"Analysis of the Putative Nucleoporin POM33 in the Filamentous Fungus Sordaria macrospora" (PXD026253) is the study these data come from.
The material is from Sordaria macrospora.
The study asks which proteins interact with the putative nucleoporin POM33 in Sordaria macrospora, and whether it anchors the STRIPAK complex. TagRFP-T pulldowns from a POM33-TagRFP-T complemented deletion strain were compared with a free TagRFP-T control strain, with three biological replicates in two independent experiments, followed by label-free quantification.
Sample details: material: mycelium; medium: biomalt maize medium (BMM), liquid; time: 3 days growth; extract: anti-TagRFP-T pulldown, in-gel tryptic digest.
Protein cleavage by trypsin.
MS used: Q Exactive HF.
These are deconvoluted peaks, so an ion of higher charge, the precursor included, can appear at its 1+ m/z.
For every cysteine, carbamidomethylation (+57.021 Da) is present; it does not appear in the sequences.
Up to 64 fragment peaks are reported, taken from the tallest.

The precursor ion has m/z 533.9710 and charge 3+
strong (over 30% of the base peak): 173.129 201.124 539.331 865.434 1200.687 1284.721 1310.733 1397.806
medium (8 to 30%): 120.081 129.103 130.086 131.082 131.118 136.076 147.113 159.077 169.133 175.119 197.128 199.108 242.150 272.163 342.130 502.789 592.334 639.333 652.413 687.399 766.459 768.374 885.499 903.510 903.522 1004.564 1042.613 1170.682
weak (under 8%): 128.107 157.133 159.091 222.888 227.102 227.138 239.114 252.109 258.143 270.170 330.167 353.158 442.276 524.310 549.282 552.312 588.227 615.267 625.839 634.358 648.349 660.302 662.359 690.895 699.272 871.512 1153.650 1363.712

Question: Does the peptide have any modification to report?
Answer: No, none.

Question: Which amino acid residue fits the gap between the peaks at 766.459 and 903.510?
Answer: A gap of 137.051 fits histidine (H), residue mass 137.059.

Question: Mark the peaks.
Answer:
y1	175.119
y4	442.276
y5	539.331
y5(2+)	270.170
y6	652.413
y7	766.459
y8	903.510
y9	1004.564
y9(2+)	502.789
y10(2+)	552.312
y11	1200.687
b2	159.077
b3	272.163
y11-NH3(2+)	592.334
y12-H2O	1310.733
b13-NH3(2+)	648.349
a2	131.082
int THN	353.158
int PVTHN	549.282
int PVTHNL	662.359

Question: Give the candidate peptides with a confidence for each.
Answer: SALQPVTHNLPGPIR, probability 99%

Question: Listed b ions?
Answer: b2 and b3.

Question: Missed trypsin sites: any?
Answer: Missed cleavages: none.